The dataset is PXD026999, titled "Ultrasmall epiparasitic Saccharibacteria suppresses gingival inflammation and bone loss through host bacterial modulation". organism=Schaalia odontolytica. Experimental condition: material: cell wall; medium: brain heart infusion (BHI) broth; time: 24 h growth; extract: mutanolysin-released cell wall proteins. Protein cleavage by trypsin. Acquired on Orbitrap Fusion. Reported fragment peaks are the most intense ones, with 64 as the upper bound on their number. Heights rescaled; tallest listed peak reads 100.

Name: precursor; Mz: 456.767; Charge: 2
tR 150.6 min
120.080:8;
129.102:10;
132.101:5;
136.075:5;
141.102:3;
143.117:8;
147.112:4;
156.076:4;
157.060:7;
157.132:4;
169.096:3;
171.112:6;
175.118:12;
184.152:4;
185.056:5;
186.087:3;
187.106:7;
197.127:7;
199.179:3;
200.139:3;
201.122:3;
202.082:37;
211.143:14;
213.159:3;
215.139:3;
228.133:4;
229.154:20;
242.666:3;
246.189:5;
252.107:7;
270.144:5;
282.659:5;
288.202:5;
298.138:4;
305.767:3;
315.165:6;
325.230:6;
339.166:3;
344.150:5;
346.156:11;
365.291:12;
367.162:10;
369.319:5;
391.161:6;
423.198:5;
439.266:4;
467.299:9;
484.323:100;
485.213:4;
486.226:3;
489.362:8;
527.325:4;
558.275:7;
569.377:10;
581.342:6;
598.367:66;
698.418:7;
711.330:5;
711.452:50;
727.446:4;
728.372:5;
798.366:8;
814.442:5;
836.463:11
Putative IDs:
* SNLNPVLR	98%
PTMs: none | Theoretical neutral mass: 911.5189 Da | Explained intensity: 52% | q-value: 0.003 | Precursor neutral mass: 911.519 Da
Peak labels: {"175.118": "y1", "288.202": "y2", "484.323": "y4", "242.666": "y4²⁺", "598.367": "y5", "711.452": "y6", "202.082": "b2", "315.165": "b3", "467.299": "y4-NH3", "581.342": "y5-NH3", "185.056": "b2-NH3", "298.138": "b3-NH3", "197.127": "PV internal", "200.139": "NL-CO internal", "213.159": "VL internal", "228.133": "NL internal"}